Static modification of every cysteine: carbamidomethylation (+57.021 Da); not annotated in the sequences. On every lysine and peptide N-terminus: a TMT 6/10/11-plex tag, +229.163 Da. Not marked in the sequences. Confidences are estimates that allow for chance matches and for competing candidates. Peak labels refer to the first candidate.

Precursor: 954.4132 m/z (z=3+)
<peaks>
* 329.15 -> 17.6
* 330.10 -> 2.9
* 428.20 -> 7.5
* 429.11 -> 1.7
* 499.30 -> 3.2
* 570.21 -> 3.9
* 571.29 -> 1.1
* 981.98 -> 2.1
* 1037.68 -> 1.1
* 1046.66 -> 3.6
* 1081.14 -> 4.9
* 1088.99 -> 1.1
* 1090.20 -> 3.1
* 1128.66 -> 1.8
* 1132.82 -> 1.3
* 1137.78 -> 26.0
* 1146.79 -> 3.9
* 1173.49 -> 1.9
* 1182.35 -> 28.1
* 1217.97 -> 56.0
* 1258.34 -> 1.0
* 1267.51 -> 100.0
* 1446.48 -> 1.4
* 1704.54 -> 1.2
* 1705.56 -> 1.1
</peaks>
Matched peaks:
* 329.15 = y3 +PGR
* 428.20 = y4 +V
* 499.30 = y5 +A
* 1446.48 = b10
* 1704.54 = b12 +EE
* 981.98 = b14++ +EE
* 1046.66 = b15++ +E
* 1090.20 = b16++ +S
* 1146.79 = b17++ +I
* 1182.35 = b18++ +A
* 1267.51 = b20++ +AV
* 1137.78 = b17-H2O++ or b17-NH3++
* 1217.97 = b19++ or b20-H3PO4++
* 429.11 = y4 isotope
* 1705.56 = b12 isotope
Sequence: IMEETS[Phospho]GMEEEEEEESIAAVPGR (weak); IMEET[Phospho]SGMEEEEEEESIAAVPGR (very weak)
From protein: Bromodomain adjacent to zinc finger domain protein 2A (BAZ2A, Q9UIF9) | Protein positions: 1046-1068 | Observed mass: 2860.218 Da

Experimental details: The origin of the sample is Homo sapiens. The sample: strain: HEK293T; material: cells; extract: phosphopeptide enrichment (Fe-NTA); fraction: 2. The enzyme used for digestion was trypsin. The instrument was Orbitrap Fusion Lumos, and the fragmentation method was CID. The fragment scans are low resolution (about ±0.5 m/z).